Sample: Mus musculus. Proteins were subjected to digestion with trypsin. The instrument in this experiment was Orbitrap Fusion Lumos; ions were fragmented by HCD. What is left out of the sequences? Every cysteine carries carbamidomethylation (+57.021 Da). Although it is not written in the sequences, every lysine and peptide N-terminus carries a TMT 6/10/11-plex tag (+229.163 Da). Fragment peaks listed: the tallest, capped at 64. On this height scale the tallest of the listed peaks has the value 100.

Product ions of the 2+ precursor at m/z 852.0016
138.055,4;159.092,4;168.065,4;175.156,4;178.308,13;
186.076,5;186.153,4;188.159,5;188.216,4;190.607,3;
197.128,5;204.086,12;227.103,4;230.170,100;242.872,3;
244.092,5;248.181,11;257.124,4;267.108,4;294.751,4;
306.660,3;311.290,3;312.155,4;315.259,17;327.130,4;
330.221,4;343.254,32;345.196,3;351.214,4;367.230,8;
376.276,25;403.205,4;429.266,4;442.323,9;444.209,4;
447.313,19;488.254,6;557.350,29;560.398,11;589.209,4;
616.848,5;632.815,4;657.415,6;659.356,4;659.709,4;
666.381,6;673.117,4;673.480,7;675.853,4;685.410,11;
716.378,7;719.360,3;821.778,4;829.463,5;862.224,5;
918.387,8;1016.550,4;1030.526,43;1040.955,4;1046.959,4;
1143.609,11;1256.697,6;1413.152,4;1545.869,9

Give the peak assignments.
230.170 -> cleaved tag; 315.259 -> a1; 343.254 -> b1; 376.276 -> y1; 442.323 -> b2; 444.209 -> internal-VDQT; 447.313 -> y2; 557.350 -> b3; 560.398 -> y3; 657.415 -> a4; 673.480 -> y4; 685.410 -> b4; 1030.526 -> b7; 1143.609 -> b8; 1256.697 -> b9

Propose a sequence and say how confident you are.
LVDQTEDILAK
How sure: firm